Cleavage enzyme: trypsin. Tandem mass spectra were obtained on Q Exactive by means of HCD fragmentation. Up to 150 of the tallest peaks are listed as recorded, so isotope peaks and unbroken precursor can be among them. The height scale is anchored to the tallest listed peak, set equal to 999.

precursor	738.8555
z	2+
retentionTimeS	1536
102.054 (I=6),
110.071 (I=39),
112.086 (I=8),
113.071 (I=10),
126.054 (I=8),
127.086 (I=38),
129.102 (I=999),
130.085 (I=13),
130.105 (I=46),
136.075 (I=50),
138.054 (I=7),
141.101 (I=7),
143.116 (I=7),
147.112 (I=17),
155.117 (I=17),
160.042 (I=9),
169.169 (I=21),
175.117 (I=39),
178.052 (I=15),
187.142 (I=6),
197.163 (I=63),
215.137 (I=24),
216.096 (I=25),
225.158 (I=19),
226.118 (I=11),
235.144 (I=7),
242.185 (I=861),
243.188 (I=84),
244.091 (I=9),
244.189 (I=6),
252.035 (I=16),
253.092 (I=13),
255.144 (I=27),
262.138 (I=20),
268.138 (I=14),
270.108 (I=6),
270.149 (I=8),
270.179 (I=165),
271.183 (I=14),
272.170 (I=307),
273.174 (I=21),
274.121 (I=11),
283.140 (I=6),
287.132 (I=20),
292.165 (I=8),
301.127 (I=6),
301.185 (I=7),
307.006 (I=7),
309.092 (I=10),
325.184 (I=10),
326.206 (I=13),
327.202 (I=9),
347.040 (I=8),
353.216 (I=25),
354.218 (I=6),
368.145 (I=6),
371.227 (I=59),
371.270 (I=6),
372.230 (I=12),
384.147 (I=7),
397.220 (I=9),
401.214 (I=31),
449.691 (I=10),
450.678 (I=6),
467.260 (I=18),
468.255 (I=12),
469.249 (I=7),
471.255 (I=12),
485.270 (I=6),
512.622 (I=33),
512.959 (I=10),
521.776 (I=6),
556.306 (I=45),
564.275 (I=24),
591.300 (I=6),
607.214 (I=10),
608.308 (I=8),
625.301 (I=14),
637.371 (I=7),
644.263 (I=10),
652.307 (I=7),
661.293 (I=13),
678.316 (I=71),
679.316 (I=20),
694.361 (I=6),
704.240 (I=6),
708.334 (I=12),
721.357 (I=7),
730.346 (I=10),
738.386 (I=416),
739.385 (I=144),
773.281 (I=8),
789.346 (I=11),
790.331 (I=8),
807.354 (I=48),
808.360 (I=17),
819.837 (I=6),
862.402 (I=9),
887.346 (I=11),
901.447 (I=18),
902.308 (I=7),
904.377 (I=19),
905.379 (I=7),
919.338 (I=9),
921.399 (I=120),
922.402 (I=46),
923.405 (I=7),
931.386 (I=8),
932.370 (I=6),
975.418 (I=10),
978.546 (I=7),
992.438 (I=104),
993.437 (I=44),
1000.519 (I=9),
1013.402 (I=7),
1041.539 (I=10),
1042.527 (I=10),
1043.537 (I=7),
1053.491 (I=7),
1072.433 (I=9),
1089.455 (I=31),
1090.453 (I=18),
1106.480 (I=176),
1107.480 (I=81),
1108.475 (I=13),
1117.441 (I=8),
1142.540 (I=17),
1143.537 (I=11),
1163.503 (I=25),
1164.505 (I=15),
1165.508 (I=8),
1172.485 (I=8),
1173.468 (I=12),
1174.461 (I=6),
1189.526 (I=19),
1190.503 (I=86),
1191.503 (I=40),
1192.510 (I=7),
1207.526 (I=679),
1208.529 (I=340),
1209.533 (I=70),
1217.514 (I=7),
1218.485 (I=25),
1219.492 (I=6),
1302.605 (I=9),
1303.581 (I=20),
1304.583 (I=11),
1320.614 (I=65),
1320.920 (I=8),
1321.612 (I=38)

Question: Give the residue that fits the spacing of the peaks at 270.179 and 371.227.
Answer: Subtraction gives 101.048, which matches the residue mass of threonine (T) (101.048).

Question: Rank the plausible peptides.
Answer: [Carbamidomethyl]-VITNANENYEPR (good, 85%)

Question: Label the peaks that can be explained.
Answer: 102.054 imm. E, 112.086 imm. R-NH3, 129.102 a1, 130.105 a1 iso1, 136.075 imm. Y, 175.117 y1, 187.142 internal-IT-CO, 215.137 internal-IT, 216.096 internal-TN, 242.185 a2, 243.188 a2 iso1, 244.091 internal-NE, 244.189 a2 iso2, 255.144 y2-NH3, 270.179 b2, 271.183 b2 iso1, 272.170 y2, 273.174 y2 iso1, 287.132 internal-TNA, 353.216 b3-H2O, 354.218 b3-H2O iso1, 371.227 b3, 372.230 b3 iso1, 401.214 y3, 467.260 b4-H2O, 485.270 b4, 556.306 b5, 564.275 y4, 661.293 y5-NH3, 678.316 y5, 679.316 y5 iso1, 730.346 precursor-NH3^2, 789.346 y6-H2O, 790.331 y6-NH3, 807.354 y6, 808.360 y6 iso1, 904.377 y7-NH3, 905.379 y7-NH3 iso1, 921.399 y7, 922.402 y7 iso1, 923.405 y7 iso2, 975.418 y8-NH3, 992.438 y8, 993.437 y8 iso1, 1089.455 y9-NH3, 1090.453 y9-NH3 iso1, 1106.480 y9, 1107.480 y9 iso1, 1108.475 y9 iso2, 1189.526 y10-H2O, 1190.503 y10-NH3, 1191.503 y10-NH3 iso1, 1192.510 y10-NH3 iso2, 1207.526 y10, 1208.529 y10 iso1, 1209.533 y10 iso2, 1303.581 y11-NH3, 1304.583 y11-NH3 iso1, 1320.614 y11, 1321.612 y11 iso1

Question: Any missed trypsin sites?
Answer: No missed sites.

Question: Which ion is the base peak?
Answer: At m/z 129.102: a1, corresponding to the first residue (V), charge 1+, minus CO.

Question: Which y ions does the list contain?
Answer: y1, y2, y3, y4, y5, y6, y7, y8, y9, y10 and y11.

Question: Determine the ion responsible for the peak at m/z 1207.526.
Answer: m/z 1207.526 is identified as y10, representing the last 10 residues (TNANENYEPR), charge 1+.